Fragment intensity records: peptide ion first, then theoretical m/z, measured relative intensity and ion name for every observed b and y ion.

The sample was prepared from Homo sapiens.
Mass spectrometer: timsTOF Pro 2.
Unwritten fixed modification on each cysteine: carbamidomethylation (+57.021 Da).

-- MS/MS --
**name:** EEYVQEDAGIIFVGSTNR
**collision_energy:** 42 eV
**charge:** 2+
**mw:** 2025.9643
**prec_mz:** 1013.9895
477.242	48 <y4>
521.224	53 <b4>
534.263	44 <y5>
633.331	92 <y6>
780.400	100 <y7>
893.352	13 <b7>
893.484	50 <y8>
1063.589	55 <y10>
1134.495	35 <b10>
1249.654	38 <y12>
1378.696	19 <y13>

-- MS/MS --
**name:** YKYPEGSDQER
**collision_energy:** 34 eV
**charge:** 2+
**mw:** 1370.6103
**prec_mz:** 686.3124
292.166	98 <b2>
455.229	77 <b3>
634.279	22 <y5>
691.301	51 <y6>
820.343	100 <y7>
917.396	72 <y8>
940.405	52 <b8>
1080.459	39 <y9>

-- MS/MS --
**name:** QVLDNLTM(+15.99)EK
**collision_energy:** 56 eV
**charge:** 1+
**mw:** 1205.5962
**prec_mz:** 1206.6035
524.238	85 <y4>
570.288	98 <b5>
637.323	87 <y5>
683.372	34 <b6>
751.365	100 <y6>
866.392	73 <y7>
931.455	66 <b8>
979.477	75 <y8>
1060.498	36 <b9>
1078.545	91 <y9>

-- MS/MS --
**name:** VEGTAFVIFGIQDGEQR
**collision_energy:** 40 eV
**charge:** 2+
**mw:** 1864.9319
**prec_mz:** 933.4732
286.140	41 <b3>
387.187	41 <b4>
489.242	32 <y4>
604.269	74 <y5>
605.293	38 <b6>
704.361	69 <b7>
732.327	24 <y6>
817.445	36 <b8>
845.411	30 <y7>
902.433	100 <y8>
964.514	21 <b9>
1049.501	73 <y9>
1134.619	34 <b11>
1162.585	36 <y10>
1261.654	52 <y11>
1262.678	32 <b12>
1408.722	20 <y12>
1580.807	14 <y14>

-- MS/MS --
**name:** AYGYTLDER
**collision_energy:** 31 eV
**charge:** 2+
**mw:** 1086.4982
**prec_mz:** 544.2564
292.129	9 <b3>
304.162	8 <y2>
419.188	4 <y3>
532.273	19 <y4>
633.320	45 <y5>
796.384	12 <y6>
853.405	100 <y7>
1016.468	5 <y8>

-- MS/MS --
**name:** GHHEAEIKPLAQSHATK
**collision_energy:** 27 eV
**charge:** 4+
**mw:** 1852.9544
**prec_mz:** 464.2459
248.160	61 <y2>
331.138	56 <b6++>
332.147	45 <b3>
456.257	46 <y4>
461.189	58 <b4>
476.764	69 <y9++>
500.254	73 <b9++>
532.226	52 <b5>
543.289	56 <y5>
556.796	34 <b10++>
661.269	53 <b6>
671.347	31 <y6>
742.384	100 <y7>
774.353	38 <b7>
830.444	36 <y15++>
855.468	29 <y8>
902.448	72 <b8>